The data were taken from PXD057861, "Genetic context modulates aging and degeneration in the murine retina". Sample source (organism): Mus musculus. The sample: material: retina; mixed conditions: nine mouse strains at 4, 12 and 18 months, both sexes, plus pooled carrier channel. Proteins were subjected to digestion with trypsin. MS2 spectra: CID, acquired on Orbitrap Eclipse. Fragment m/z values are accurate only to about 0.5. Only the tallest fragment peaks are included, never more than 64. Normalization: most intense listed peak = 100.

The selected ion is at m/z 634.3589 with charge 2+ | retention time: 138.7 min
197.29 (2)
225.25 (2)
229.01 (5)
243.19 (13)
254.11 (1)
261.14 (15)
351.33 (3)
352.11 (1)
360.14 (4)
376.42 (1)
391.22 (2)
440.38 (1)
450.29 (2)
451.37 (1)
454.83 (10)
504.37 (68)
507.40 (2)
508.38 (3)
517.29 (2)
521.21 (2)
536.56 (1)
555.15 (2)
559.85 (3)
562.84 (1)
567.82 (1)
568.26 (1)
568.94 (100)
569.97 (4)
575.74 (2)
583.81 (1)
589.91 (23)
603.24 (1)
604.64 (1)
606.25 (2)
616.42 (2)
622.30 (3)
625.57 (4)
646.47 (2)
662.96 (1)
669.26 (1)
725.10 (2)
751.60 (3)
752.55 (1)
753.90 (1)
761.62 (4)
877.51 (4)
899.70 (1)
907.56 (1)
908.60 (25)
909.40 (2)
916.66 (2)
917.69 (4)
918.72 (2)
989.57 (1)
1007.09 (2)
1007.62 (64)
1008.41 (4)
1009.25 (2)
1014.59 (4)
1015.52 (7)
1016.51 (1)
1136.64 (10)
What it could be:
- [TMTpro]-VLEDFVEI (confidence 99%)
Explained intensity: 33%
Protein match: Alpha-crystallin A chain (Cryaa, P24622)
Location: 112-119
Species: Mus musculus
Stretches of unproven order: V1-L2
Assignments: 1007.62 (b6); 908.60 (b5); 261.14 (y2); 243.19 (y2-18); 1136.64 (b7); 761.62 (b4); 625.57 (precursor-18^2); 360.14 (y3); 622.30 (y5); 517.29 (b2); 646.47 (b3); 909.40 (b5+i)